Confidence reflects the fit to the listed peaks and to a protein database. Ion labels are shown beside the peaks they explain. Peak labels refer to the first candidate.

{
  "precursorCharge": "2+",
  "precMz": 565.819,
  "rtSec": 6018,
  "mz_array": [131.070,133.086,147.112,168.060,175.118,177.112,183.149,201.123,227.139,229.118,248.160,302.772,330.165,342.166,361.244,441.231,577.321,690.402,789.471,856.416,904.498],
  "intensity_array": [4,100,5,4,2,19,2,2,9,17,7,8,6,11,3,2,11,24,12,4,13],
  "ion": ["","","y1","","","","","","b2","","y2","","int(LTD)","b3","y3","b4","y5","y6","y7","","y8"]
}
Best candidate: [+42.0106]-ALDVLTDLTK (99%)
Mods: acetylation on the N-terminus
Formula: C50H87N11O18
Share of listed intensity explained: 39%
Cleavages seen: 7 of 9
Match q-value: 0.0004

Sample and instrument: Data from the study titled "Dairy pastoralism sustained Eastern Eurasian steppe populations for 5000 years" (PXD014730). Conditions of this sample: organism: Homo sapiens (ancient); material: dental calculus; extract: demineralized, SP3 protein extraction. Peptides were produced with trypsin as the protease. Data acquired on Q Exactive.